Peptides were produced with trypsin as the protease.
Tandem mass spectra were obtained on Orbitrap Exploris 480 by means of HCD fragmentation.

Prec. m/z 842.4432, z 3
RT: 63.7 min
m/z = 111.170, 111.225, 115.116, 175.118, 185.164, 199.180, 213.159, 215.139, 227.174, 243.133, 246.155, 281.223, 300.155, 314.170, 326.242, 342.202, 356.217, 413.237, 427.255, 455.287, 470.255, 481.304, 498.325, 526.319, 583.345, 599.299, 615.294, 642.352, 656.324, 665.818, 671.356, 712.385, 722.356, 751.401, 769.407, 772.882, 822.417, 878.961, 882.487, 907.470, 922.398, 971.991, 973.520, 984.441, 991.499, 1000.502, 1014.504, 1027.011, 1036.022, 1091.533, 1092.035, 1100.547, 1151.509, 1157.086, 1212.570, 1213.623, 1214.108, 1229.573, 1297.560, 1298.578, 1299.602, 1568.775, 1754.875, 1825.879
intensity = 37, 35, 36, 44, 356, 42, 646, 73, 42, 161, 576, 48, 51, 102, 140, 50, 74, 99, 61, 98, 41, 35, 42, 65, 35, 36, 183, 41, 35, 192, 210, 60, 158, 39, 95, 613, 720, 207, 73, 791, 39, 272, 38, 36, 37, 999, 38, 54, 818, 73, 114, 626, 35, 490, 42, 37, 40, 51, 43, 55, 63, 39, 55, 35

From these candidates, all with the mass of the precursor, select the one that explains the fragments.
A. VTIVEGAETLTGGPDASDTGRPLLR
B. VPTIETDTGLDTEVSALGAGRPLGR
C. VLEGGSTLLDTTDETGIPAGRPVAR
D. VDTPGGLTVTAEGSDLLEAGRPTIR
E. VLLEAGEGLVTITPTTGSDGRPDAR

(E)
How many b and y ions match? 3 for A, 2 for B, 6 for C, 2 for D and 25 for E.

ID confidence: 99%
Fragment ions: 175.118 (y1) | 246.155 (y2) | 671.356 (y6) | 1229.573 (y12) | 615.294 (y12 2+) | 665.818 (y13 2+) | 722.356 (y14 2+) | 772.882 (y15 2+) | 822.417 (y16 2+) | 878.961 (y17 2+) | 907.470 (y18 2+) | 971.991 (y19 2+) | 1000.502 (y20 2+) | 1036.022 (y21 2+) | 1100.547 (y22 2+) | 1157.086 (y23 2+) | 1213.623 (y24 2+) | 213.159 (b2) | 326.242 (b3) | 455.287 (b4) | 526.319 (b5) | 583.345 (b6) | 712.385 (b7) | 769.407 (b8) | 882.487 (b9) | 1212.570 (y12-NH3) | 991.499 (y20-H2O 2+) | 1027.011 (y21-H2O 2+) | 1091.533 (y22-H2O 2+) | 1092.035 (y22-NH3 2+) | 751.401 (b8-H2O) | 185.164 (a2) | 498.325 (a5) | 199.180 (int(LL-CO)) | 215.139 (int(TI)) | 227.174 (int(LL)) | 243.133 (int(LE)) | 300.155 (int(EGL)) | 314.170 (int(LEA)) | 356.217 (int(LLE)) | 413.237 (int(TITP)) | 427.255 (int(LLEA))